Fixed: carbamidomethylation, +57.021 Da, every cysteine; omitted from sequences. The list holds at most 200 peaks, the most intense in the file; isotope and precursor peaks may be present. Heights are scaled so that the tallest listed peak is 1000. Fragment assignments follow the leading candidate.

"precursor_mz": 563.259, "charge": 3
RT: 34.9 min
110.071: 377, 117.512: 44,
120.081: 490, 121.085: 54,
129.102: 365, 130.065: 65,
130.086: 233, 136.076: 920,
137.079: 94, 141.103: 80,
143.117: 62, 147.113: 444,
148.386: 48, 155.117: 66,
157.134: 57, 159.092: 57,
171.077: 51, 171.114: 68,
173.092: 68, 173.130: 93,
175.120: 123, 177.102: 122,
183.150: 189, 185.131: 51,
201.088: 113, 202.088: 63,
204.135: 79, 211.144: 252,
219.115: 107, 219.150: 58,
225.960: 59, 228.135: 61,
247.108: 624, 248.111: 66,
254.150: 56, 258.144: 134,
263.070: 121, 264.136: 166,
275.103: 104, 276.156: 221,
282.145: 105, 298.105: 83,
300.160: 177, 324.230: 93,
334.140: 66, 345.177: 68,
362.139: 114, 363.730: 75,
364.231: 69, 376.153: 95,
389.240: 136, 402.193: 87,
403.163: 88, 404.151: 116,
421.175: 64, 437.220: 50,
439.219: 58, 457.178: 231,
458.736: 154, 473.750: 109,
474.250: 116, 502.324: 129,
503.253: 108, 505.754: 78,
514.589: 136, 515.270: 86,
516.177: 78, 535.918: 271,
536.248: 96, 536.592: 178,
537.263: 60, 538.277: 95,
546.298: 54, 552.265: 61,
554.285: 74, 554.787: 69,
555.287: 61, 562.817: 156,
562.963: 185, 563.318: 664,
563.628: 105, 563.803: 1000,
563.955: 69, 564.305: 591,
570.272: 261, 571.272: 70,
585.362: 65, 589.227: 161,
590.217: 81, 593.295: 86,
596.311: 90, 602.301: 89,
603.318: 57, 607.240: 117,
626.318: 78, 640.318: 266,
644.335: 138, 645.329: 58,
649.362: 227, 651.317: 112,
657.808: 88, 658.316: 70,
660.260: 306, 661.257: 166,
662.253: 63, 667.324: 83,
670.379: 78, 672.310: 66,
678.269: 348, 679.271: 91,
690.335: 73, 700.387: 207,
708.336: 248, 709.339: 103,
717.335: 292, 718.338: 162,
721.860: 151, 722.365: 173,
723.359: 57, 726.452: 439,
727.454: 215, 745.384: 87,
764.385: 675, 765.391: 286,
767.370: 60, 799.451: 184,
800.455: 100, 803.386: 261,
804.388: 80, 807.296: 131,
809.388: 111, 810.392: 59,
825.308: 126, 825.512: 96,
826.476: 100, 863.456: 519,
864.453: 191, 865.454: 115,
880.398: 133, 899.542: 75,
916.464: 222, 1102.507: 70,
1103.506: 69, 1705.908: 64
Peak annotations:
m/z 136.076: Y immonium
m/z 764.385: y_6
m/z 863.456: y_7
m/z 147.113: y_1
m/z 129.102: y_1-H2O
m/z 678.269: b_6
m/z 660.260: b_6-H2O
m/z 765.391: y_6 iso1
m/z 130.086: y_1-NH3
m/z 649.362: y_5
m/z 276.156: y_2
m/z 700.387: y_6-CH4SO
m/z 864.453: y_7 iso1
m/z 264.136: a_2
m/z 661.257: b_6-H2O iso1
m/z 589.227: b_5-H2O
m/z 389.240: y_3
m/z 258.144: y_2-H2O
m/z 807.296: b_7-H2O
m/z 502.324: y_4
m/z 825.308: b_7
m/z 607.240: b_5
m/z 474.250: y_8-CH4SO²⁺ iso1
m/z 865.454: y_7 iso2
m/z 362.139: internal M(ox)VD
m/z 473.750: y_8-CH4SO²⁺
m/z 503.253: internal M(ox)LLE
m/z 275.103: b_2-NH3
m/z 376.153: internal DM(ox)L
m/z 137.079: Y immonium iso1
m/z 679.271: b_6 iso1
m/z 403.163: b_3-H2O
m/z 590.217: b_5-NH3
m/z 505.754: y_8²⁺
m/z 585.362: y_5-CH4SO
m/z 421.175: b_3
Candidate: QYEEGAM(ox)VDM(ox)LLEK
Confidence: 99%
Matched intensity: 34%
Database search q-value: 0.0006
Source protein: Flotillin (flot1b, A0A8D3CFD5)
Position in protein: 344-357
Species: Scophthalmus maximus
Precursor neutral mass: 1686.755 Da
Order not shown by the fragments: Q1-E3, E4-G5

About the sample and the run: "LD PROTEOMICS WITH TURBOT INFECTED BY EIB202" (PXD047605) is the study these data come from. Species of origin: Scophthalmus maximus. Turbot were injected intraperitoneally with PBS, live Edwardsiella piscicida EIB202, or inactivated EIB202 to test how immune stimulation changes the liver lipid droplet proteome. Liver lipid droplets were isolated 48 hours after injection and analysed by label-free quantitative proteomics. The sample: material: liver lipid droplets; time: 48 hours post-injection; treatment: PBS injection (control). The peptides come from proteins digested with trypsin. The instrument was Q Exactive HF, and the fragmentation method was HCD.